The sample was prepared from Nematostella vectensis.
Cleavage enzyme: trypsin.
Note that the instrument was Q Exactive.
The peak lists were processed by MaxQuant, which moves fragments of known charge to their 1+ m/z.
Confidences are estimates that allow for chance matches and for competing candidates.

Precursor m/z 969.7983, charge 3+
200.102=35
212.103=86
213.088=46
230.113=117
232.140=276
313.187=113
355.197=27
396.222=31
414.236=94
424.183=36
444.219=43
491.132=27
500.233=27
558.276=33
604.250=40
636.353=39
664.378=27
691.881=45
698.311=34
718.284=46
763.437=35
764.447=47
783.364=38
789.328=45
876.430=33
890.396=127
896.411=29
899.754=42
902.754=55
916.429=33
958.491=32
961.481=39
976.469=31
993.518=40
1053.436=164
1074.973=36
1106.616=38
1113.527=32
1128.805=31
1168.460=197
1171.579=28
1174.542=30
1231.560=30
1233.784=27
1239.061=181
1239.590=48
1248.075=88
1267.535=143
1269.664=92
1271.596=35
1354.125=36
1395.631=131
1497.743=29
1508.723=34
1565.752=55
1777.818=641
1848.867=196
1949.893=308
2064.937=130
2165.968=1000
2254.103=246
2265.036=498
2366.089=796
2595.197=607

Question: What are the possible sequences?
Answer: IAQTQTVTDTAPDGIKVDYTANC[+57.0215]PDGR, almost certain, 99%

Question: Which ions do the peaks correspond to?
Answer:
- y_20, 2165.968
- y_22, 2366.089
- y_16, 1777.818
- y_24, 2595.197
- y_21, 2265.036
- y_18, 1949.893
- y_2, 232.140
- y_10, 1168.460
- y_17, 1848.867
- y_23-17^2+, 1239.061
- y_9, 1053.436
- y_11, 1267.535
- y_12, 1395.631
- y_19, 2064.937
- y_8, 890.396
- QT internal, 230.113
- b_3, 313.187
- b_4, 414.236
- QT-18 internal, 212.103
- y_14, 1565.752
- y_6, 718.284
- PD internal, 213.088
- y_7, 789.328
- y_4, 444.219
- y_5, 604.250
- y_14^2+, 783.364
- y_20-17^2+, 1074.973
- AQ internal, 200.102
- y_12^2+, 698.311
- y_13, 1508.723
- y_17-17^2+, 916.429
- b_11-17, 1113.527
- b_9, 958.491
- b_4-18, 396.222
- y_22-18^2+, 1174.542

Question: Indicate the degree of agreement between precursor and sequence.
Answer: The m/z should be 969.7978 in theory, so the error is +0.5 ppm.